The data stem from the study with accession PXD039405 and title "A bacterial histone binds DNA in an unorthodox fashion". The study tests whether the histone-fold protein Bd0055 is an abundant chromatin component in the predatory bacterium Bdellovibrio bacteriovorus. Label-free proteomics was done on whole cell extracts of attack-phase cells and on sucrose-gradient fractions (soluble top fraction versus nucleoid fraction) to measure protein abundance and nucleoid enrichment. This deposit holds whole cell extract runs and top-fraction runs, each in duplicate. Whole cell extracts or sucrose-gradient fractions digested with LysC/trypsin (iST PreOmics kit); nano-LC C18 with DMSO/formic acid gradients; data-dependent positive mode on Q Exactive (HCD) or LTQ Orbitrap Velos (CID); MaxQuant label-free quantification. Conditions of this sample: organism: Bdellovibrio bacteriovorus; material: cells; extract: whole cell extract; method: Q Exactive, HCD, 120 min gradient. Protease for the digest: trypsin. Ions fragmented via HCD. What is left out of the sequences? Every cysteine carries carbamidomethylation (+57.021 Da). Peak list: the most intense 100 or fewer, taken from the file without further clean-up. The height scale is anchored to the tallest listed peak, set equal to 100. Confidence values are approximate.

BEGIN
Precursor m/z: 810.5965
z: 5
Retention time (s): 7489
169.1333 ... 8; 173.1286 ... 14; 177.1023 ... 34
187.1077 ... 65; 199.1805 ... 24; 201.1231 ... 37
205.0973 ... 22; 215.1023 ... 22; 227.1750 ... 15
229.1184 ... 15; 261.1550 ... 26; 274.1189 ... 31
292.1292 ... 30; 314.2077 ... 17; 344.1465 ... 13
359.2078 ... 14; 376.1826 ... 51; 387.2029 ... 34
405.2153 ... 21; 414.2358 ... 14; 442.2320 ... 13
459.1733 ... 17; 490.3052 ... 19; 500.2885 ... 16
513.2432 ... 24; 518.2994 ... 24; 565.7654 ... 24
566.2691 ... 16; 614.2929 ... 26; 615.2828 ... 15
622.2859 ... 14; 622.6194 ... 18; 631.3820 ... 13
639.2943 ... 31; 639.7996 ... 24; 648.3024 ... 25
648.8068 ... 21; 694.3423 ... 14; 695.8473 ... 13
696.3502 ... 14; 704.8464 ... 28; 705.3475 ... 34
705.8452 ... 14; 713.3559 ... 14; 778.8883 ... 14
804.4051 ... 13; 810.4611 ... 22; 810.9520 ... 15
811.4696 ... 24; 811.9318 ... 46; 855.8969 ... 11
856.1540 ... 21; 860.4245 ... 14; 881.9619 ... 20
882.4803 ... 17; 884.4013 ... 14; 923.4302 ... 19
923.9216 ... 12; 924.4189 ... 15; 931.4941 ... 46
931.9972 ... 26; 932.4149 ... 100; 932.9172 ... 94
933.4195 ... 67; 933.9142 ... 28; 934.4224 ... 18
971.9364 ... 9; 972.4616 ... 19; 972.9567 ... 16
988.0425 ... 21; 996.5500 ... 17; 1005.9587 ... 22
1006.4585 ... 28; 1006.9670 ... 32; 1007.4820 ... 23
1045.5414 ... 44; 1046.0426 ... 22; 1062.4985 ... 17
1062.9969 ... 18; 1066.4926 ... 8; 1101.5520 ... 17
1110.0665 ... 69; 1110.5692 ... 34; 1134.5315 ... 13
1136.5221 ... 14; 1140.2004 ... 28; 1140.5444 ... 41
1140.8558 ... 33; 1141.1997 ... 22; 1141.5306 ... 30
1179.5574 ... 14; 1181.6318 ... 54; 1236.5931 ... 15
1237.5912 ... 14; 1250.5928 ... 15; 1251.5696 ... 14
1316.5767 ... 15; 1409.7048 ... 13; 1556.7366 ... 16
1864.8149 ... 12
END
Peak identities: 261.1550 y3 +GGK, 376.1826 y4 +N(+0.98), 513.2432 y5 +H, 614.2929 y6 +T, 713.3559 y7 +V, 860.4245 y8 +F, 1007.4820 y9 +F, 1250.5928 y11 +QD, 932.4149 y16++, 1005.9587 y17++ +F, 1062.4985 y18++ +L, 1179.5574 y20++ +SF, 1140.2004 y30+++, 205.0973 b2 +GF, 292.1292 b3 +S, 405.2153 b4 +L, 518.2994 b5 +L, 631.3820 b6 +I, 187.1077 y2-NH3, 923.4302 y16-H2O++, 274.1189 b3-H2O, 387.2029 b4-H2O, 500.2885 b5-H2O, 177.1023 a2, 490.3052 a5, 314.2077 int SLL, 932.9172 y16++ isotope, 933.4195 y16++ 2nd isotope, 933.9142 y16++ 3rd isotope, 1006.4585 y17++ isotope, 1006.9670 y17++ 2nd isotope, 1062.9969 y18++ isotope, 1140.5444 y30+++ isotope
Peptide call: GFSLLIPESIHTHASTSFLFPSYEHQDFFVTHN(+0.98)GGK (95%)
Mods: deamidation on N33 | Calculated monoisotopic mass: 4047.9432 Da | Mass error: +0.7 ppm | Protein match: Membrane protein insertase YidC (yidC, Q6MGL3) | Location: 194-229 | Protein's organism: Bdellovibrio bacteriovorus | Neutral mass: 4047.946 Da